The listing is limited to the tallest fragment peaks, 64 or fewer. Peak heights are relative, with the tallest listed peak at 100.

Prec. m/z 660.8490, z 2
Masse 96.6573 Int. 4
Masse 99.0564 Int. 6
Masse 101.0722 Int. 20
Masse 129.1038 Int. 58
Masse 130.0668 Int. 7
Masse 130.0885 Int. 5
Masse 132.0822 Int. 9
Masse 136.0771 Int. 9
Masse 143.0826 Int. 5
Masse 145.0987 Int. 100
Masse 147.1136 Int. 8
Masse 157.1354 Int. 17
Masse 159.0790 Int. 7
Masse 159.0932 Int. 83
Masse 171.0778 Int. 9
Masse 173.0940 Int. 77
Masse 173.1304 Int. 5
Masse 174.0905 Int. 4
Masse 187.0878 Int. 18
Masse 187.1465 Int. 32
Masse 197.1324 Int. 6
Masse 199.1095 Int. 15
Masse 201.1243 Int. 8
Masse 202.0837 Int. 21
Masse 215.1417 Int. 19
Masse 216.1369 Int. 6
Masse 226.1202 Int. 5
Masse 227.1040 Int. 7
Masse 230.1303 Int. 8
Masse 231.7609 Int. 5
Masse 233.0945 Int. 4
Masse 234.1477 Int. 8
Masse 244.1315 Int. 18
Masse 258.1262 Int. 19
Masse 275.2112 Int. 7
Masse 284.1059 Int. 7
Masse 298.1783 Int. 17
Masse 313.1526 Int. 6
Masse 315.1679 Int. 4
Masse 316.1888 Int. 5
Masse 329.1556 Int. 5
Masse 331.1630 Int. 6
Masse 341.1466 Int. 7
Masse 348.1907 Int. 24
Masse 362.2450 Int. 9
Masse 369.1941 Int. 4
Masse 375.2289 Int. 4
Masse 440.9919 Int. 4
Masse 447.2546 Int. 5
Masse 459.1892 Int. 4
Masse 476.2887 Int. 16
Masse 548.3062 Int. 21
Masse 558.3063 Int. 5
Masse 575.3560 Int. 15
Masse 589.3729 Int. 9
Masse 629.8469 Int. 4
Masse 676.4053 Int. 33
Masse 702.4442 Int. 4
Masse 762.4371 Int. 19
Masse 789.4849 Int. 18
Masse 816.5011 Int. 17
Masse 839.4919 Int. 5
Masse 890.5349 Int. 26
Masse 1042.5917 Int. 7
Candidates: no peptide assigned
Measured neutral mass: 1319.683 Da

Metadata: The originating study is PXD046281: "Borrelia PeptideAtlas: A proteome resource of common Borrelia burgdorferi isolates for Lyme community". This sample is of Borreliella burgdorferi origin. The sample: strain: B31; time: stationary phase; method: Q Exactive.